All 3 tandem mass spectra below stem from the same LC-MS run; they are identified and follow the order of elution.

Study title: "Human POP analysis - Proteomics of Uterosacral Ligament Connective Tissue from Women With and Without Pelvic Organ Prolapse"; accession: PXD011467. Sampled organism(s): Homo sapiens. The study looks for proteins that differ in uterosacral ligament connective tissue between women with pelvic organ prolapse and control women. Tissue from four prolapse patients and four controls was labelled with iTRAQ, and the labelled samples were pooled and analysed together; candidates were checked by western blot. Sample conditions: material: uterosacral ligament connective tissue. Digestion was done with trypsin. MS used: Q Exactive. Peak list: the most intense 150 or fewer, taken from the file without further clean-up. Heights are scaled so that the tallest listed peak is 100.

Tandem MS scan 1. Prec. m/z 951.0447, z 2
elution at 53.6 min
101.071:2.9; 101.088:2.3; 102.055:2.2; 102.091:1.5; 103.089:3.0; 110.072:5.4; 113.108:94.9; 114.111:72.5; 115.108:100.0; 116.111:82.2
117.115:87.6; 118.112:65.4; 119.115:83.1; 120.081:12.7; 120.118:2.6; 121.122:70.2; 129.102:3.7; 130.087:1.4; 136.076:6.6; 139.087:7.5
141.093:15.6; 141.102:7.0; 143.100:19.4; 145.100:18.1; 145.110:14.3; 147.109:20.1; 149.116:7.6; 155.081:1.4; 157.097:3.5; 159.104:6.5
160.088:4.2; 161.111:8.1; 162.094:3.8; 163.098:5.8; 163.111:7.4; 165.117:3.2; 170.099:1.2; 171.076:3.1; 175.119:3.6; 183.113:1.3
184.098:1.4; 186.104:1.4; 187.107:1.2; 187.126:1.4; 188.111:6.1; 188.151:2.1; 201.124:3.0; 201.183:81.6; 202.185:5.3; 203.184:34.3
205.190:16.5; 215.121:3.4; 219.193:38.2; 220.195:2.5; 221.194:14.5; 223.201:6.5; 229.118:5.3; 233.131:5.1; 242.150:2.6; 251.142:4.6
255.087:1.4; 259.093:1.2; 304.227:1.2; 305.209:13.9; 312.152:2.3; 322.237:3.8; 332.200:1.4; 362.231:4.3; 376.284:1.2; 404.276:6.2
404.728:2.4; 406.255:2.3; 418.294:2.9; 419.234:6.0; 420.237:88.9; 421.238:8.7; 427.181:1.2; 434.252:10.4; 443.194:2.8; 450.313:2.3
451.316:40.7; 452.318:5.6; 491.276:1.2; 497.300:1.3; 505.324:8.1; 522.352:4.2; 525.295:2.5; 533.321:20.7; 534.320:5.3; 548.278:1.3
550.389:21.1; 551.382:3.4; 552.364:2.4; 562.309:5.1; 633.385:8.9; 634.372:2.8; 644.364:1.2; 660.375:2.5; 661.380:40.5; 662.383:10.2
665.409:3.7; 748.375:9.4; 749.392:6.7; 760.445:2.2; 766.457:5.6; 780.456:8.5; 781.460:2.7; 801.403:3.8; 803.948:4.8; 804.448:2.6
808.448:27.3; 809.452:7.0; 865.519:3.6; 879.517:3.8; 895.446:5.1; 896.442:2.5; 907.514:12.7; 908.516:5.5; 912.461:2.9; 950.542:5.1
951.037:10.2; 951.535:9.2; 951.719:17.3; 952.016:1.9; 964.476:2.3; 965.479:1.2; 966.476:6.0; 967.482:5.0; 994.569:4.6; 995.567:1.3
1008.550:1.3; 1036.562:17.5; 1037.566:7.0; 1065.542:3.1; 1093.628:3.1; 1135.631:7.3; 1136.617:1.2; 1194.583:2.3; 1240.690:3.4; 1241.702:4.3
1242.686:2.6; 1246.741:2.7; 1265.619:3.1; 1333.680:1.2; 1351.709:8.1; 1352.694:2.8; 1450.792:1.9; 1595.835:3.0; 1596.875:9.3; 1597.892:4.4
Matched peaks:
y1 451.32
y2 550.39
y3 665.41
y4 766.46
y5 865.52
y6 994.57
y7 1093.63
y8 1240.69
b1 420.24
b2 533.32
b3 661.38
b4 808.45
b5 907.51
b6 1036.56
b7 1135.63
b9 1351.71
b9-18 1333.68
a2 505.32
a3 633.39
a4 780.46
a5 879.52
p^2 951.04
imm. Q 101.07
imm. E 102.06
tag ion 305.21
tag reporter 113.11
tag reporter 114.11
tag reporter 115.11
tag reporter 116.11
tag reporter 117.12
tag reporter 118.11
tag reporter 119.12
tag reporter 120.12
tag reporter 121.12
b1 M+1 421.24
y1 M+1 452.32
b2 M+1 534.32
b3 M+1 662.38
a4 M+1 781.46
b4 M+1 809.45
b5 M+1 908.52
p^2 M+1 951.54
y6 M+1 995.57
b6 M+1 1037.57
y8 M+1 1241.70
Proposed peptide: [iTRAQ8plex]-DLQFVEVTDVK[iTRAQ8plex] (firm)
Modifications: an iTRAQ 8-plex tag on the N-terminus and an iTRAQ 8-plex tag on K11
Calculated mass: 1900.0767 Da
Error: -1.0 ppm
Matched intensity: 63%

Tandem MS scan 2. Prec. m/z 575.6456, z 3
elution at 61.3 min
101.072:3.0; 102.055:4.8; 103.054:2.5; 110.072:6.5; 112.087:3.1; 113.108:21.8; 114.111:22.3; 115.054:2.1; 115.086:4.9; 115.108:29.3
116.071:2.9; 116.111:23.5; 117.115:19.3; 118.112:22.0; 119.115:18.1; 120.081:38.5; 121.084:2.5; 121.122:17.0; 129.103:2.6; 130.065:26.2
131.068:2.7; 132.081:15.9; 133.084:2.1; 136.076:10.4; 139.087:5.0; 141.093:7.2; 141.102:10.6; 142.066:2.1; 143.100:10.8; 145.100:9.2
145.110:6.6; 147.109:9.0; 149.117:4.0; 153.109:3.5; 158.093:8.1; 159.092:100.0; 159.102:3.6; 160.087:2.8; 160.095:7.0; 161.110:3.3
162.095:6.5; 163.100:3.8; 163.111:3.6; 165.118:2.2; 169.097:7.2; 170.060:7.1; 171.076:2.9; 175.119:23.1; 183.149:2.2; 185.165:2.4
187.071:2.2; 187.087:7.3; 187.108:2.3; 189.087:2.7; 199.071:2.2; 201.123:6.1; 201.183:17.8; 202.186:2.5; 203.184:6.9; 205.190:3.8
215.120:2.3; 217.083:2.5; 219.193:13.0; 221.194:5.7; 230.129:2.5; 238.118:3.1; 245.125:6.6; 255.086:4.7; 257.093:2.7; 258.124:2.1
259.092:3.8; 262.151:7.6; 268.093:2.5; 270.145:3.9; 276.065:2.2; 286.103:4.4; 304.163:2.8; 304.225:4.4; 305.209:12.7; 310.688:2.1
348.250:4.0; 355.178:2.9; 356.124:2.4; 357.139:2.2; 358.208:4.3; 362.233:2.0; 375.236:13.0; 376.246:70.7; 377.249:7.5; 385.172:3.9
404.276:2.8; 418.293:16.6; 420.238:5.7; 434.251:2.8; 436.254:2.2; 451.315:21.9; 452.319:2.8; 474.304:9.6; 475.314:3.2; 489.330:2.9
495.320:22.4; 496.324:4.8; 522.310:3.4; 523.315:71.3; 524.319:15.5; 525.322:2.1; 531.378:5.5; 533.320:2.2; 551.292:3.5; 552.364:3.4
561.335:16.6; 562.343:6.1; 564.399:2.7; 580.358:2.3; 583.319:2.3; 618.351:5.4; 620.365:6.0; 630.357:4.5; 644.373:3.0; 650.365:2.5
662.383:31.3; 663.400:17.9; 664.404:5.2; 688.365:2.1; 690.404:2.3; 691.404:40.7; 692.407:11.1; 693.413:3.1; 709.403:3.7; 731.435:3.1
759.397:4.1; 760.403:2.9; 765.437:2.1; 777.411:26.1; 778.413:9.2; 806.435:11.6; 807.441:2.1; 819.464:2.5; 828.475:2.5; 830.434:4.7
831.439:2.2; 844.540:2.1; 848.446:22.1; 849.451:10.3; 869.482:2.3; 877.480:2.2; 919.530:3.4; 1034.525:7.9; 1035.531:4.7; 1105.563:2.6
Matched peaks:
y1 175.12
y2 262.15
y3 375.24
y4 474.30
y5 561.34
y6 662.38
y7 777.41
y8 848.45
y9 1034.53
y10 1105.56
b1 376.25
b2 523.32
b3 620.37
b4 691.40
b5 877.48
y1-17 158.09
y2-17 245.13
y3-17 358.21
y6-18 644.37
y7-18 759.40
y8-18 830.43
a1 348.25
a2 495.32
int PA-28 141.10
int PA 169.10
int TS-18 171.08
int AD 187.07
int SV 187.11
int TS 189.09
int DT-18 199.07
int LS 201.12
int DT 217.08
int AW-28 230.13
int AW 258.12
int PAW 355.18
imm. R-17 112.09
imm. W 159.09
tag reporter 113.11
tag reporter 114.11
tag reporter 115.11
tag reporter 116.11
tag reporter 117.12
tag reporter 118.11
tag reporter 119.12
tag reporter 121.12
imm. W M+1 160.10
b1 M+1 377.25
a2 M+1 496.32
b2 M+1 524.32
b2 M+2 525.32
y5 M+1 562.34
b4 M+1 692.41
b4 M+2 693.41
y7-18 M+1 760.40
y7 M+1 778.41
y8-18 M+1 831.44
y8 M+1 849.45
y9 M+1 1035.53
Proposed peptide: [iTRAQ8plex]-AFPAWADTSVLSR (firm)
Modifications: an iTRAQ 8-plex tag on the N-terminus
Calculated mass: 1723.9200 Da
Error: -2.9 ppm
Matched intensity: 62%

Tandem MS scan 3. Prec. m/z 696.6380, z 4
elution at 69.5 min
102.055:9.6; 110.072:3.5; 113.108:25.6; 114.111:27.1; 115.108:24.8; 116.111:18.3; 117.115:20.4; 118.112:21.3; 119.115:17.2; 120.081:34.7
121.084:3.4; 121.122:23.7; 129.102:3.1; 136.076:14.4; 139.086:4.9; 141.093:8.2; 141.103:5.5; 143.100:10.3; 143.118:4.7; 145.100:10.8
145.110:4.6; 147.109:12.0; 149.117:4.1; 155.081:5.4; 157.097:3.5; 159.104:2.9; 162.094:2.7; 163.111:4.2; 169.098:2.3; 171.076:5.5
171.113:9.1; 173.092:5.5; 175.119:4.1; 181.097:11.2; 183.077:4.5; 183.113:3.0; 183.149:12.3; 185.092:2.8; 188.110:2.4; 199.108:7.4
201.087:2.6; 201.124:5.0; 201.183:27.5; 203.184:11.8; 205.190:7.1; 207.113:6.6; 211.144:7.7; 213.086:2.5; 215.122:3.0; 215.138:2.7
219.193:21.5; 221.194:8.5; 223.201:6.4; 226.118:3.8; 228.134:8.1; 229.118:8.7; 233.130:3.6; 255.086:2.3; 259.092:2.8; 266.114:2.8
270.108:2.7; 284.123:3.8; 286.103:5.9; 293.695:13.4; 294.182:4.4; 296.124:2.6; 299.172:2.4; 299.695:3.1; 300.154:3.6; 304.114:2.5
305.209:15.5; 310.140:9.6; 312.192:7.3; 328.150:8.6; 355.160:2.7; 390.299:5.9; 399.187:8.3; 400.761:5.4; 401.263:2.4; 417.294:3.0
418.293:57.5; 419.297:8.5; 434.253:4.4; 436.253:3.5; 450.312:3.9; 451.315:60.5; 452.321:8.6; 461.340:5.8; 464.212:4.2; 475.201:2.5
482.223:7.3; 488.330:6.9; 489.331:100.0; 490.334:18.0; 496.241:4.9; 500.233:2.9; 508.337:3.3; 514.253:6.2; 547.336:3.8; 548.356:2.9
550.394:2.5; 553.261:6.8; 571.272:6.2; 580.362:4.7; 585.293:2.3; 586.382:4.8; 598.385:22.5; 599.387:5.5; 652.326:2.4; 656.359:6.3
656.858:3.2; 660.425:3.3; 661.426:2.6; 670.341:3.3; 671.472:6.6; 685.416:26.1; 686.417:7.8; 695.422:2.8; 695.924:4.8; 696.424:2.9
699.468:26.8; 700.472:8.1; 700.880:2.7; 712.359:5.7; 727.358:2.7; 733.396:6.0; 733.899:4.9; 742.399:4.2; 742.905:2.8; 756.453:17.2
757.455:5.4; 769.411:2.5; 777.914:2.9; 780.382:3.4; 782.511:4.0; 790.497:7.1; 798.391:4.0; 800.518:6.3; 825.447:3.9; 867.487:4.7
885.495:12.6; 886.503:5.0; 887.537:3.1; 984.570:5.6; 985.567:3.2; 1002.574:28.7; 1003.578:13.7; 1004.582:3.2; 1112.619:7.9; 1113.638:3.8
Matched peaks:
y1 451.32
y2 598.39
y2^2 299.70
y3 685.42
y4 756.45
y5 885.50
y6 984.57
y8 1112.62
b1 418.29
b2 489.33
b3 586.38
b4 699.47
b5 800.52
b6 887.54
b7 1002.57
y5-18 867.49
b5-18 782.51
a1 390.30
a2 461.34
a4 671.47
int VG-28 129.10
int AP-28 141.10
int AV-28 143.12
int AT-18 155.08
int VG 157.10
int AP 169.10
int AV 171.11
int AT 173.09
int PT-18 181.10
int EA-18 183.08
int PI-28 183.15
int DP-28 185.09
int PT 199.11
int EA 201.09
int VE-28 201.12
int PI 211.14
int DP 213.09
int IT 215.14
int AVG 228.13
int VE 229.12
int TSD-18 286.10
int PIT-18 294.18
int AVGA 299.17
int AVE 300.15
int TSD 304.11
int PTE-18 310.14
int PIT 312.19
int PTE 328.15
int PTEA 399.19
int PTEAT 500.23
int PTEATA 571.27
imm. E 102.06
tag ion 305.21
tag reporter 113.11
tag reporter 114.11
tag reporter 115.11
tag reporter 116.11
tag reporter 117.12
tag reporter 118.11
tag reporter 119.12
tag reporter 121.12
b1 M+1 419.30
y1 M+1 452.32
b2 M+1 490.33
y2 M+1 599.39
y3 M+1 686.42
b4 M+1 700.47
y4 M+1 757.46
y5 M+1 886.50
y6 M+1 985.57
b7 M+1 1003.58
b7 M+2 1004.58
Proposed peptide: [iTRAQ8plex]-LAPITSDPTEATAVGAVEASFK[iTRAQ8plex] (firm)
Modifications: an iTRAQ 8-plex tag on the N-terminus and an iTRAQ 8-plex tag on K22
Calculated mass: 2782.5214 Da
Error: +0.5 ppm
Matched intensity: 67%